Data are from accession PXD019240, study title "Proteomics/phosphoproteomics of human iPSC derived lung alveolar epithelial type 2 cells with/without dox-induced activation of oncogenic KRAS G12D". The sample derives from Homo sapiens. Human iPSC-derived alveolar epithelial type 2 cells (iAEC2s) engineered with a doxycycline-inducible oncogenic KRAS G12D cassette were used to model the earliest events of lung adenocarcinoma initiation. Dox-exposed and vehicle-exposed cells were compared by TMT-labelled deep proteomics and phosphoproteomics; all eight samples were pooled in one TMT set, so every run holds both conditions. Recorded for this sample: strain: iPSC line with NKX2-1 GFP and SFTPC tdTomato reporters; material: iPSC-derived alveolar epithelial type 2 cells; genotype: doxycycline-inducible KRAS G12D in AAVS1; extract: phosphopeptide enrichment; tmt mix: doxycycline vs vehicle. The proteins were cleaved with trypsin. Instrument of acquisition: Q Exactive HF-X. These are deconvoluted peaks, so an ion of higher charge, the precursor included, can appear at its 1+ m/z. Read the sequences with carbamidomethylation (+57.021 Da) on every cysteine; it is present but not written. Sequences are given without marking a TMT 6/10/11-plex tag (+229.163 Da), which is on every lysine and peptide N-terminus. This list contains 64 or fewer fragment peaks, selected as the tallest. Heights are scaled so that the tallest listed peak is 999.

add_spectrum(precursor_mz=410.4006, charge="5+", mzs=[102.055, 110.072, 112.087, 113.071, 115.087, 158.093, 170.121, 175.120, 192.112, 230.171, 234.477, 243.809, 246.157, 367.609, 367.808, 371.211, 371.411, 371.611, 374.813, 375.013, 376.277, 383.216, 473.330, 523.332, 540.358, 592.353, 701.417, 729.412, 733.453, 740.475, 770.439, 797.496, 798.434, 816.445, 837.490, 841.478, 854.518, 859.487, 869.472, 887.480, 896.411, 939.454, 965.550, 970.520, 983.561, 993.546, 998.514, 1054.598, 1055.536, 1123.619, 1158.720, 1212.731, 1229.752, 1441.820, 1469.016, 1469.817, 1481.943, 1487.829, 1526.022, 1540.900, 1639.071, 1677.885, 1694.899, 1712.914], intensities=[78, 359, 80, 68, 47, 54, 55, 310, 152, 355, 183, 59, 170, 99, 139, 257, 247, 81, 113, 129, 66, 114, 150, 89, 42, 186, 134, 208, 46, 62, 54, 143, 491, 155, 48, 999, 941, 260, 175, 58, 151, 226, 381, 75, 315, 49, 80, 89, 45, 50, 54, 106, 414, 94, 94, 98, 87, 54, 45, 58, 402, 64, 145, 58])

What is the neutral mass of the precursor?
A neutral mass of 2046.967 Da follows from (m/z − 1.00728) × 5.

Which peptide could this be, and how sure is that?
HRS[+79.9663]HS[+79.9663]AEGGKHAR
Est. probability: 99%

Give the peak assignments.
175.12 → y1
246.16 → y2
383.22 → y3
192.11 → y3^2
740.48 → y4
797.50 → y5
854.52 → y6
983.56 → y7
1054.60 → y8
523.33 → b2
158.09 → y1-NH3
837.49 → y6-NH3
965.55 → y7-H2O
1123.62 → y9-H3PO4
592.35 → b3-H3PO4
729.41 → b4-H3PO4
896.41 → b5-H3PO4
102.06 → immonium E
110.07 → immonium H
112.09 → immonium R-NH3
230.17 → cleaved tag